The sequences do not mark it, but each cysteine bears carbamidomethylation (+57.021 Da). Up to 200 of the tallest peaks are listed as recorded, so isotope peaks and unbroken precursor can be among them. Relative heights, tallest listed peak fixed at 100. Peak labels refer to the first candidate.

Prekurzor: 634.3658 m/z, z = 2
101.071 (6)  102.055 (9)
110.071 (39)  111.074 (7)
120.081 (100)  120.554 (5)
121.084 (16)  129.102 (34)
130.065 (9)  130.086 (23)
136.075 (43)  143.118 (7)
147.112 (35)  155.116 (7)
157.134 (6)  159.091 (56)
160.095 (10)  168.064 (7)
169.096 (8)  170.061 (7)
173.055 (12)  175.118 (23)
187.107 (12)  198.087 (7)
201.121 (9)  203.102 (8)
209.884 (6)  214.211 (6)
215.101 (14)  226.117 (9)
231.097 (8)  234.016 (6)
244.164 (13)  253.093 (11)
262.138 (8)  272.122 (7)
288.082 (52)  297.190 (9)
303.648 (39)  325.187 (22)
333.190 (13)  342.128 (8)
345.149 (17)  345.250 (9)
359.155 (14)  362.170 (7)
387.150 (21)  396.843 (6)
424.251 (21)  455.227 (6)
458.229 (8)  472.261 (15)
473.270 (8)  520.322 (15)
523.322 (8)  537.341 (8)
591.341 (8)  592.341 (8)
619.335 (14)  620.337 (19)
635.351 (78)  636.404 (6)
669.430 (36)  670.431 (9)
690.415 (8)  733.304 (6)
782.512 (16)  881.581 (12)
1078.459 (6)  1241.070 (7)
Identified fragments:
m/z 147.112: y1
m/z 345.250: y3
m/z 669.430: y7
m/z 782.512: y8
m/z 881.581: y9
m/z 173.055: b2
m/z 288.082: b3
m/z 387.150: b4
m/z 129.102: y1-H2O
m/z 130.086: y1-NH3
m/z 359.155: a4
m/z 226.117: internal PAG
m/z 272.122: internal GDV
m/z 325.187: internal PAGV
m/z 424.251: internal PAGVV
m/z 523.322: internal PAGVVV
m/z 670.431: y7 iso1
Peptide call: DGDVVLPAGVVVK (firm)
Formula: C57H98N14O18 | Monoisotopic mass: 1266.7184 Da | Matched intensity: 30% | Cleavages seen: 7 of 12 | Protein match: Smad nuclear-interacting protein 1 (SNIP1, Q8TAD8) | Residues: 18-30 | Species: Homo sapiens | Precursor neutral mass: 1266.717 Da | Residues the ladder does not order: D1-G2, P7-V10

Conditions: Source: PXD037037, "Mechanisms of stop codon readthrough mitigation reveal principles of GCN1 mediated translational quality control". The study's record names Caenorhabditis elegans and Homo sapiens. Proteins were digested with trypsin. The instrument in this experiment was Q Exactive HF; ions were fragmented by HCD.